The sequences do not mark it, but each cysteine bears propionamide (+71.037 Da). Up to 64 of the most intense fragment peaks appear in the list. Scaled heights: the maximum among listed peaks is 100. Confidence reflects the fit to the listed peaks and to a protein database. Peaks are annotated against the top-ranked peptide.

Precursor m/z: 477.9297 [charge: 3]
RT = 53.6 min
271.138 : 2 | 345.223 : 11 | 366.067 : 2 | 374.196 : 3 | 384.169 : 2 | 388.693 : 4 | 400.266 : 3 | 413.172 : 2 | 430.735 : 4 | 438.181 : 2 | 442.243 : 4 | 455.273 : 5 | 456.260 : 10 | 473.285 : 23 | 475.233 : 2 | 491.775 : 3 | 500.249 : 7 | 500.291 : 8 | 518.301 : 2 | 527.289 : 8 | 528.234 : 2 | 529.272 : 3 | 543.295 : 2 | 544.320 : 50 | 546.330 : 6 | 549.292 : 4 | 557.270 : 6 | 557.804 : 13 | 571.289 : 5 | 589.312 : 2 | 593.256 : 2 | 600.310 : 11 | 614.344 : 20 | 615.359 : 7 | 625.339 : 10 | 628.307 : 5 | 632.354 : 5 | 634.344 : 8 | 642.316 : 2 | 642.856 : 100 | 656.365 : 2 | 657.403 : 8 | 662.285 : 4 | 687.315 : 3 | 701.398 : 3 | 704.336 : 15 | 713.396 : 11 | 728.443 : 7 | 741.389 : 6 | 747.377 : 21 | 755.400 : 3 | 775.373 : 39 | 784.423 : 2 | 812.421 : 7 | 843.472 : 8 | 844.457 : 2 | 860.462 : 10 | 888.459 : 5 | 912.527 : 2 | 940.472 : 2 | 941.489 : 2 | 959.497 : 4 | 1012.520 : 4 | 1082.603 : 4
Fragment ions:
y3+ 345.223
internal GIDR 442.243
y4-H2O+ 455.273
y4-NH3+ 456.260
y4+ 473.285
y9-NH3++ 491.775
internal IDRD 500.249
y9++ 500.291
y5-NH3+ 527.289
y5+ 544.320
y10-NH3++ 549.292
y10++ 557.804
b5+ 589.312
y11++ 614.344
y12-NH3++ 634.344
y12++ 642.856
y6+ 657.403
b6-NH3+ 687.315
b6+ 704.336
y7+ 728.443
a7+ 747.377
b7+ 775.373
y8+ 843.472
a8+ 860.462
b8+ 888.459
b9-H2O+ 941.489
b9+ 959.497
Match: FGIDRDAIAQAVR
Confidence: 0.99
Modifications: none
Bond coverage: 10 of 12
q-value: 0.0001
Cleavage: one end was not made by the enzyme
Order not shown by the fragments: A11-R13

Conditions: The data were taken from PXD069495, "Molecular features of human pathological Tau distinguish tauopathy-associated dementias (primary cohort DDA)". Sample organism: Homo sapiens. Digestion was done with trypsin. The instrument in this experiment was timsTOF Pro.